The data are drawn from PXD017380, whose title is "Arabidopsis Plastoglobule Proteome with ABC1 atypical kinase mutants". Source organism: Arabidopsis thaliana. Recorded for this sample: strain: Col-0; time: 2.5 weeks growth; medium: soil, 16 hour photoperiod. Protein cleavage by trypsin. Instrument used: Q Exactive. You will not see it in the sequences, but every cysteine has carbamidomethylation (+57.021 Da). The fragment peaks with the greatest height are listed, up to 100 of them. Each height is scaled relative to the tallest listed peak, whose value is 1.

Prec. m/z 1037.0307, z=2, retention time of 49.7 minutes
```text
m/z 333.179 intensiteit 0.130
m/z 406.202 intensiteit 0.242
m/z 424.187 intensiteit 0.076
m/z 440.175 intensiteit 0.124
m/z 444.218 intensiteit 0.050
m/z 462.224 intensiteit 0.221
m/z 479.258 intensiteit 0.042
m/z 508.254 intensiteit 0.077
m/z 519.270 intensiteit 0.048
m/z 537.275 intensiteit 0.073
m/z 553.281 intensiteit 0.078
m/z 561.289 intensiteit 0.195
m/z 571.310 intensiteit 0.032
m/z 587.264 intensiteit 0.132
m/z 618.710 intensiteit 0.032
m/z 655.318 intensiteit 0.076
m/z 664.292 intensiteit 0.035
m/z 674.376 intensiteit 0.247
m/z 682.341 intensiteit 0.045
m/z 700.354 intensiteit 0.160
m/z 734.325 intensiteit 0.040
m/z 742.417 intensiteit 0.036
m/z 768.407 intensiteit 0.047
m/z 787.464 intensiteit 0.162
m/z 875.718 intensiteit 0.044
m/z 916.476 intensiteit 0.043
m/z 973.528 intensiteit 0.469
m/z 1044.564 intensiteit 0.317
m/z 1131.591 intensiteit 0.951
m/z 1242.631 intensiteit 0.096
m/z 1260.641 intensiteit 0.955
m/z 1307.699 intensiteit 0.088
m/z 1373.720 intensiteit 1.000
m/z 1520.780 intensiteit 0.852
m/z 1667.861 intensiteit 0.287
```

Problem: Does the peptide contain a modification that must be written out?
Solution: No, nothing to report.

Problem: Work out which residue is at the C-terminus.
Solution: K, that is, lysine.

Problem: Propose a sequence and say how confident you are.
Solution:
1) LYEFFLESAGEILVEADK (0.99)

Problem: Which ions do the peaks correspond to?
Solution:
y13 1373.720
y12 1260.641
y11 1131.591
y14 1520.780
y9 973.528
y10 1044.564
y15 1667.861
y6 674.376
b3 406.202
y4 462.224
y5 561.289
y7 787.464
y3 333.179
y12-H2O 1242.631
internal EFF 424.187
internal EFFL 537.275
y4-H2O 444.218
b5-H2O 682.341

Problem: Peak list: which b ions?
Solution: b3.

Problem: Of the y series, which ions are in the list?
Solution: y3, y4, y5, y6, y7, y9, y10, y11, y12, y13, y14 and y15.

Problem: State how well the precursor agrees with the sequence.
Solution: Since the calculated m/z is 1037.0250, the error works out to +5.5 ppm.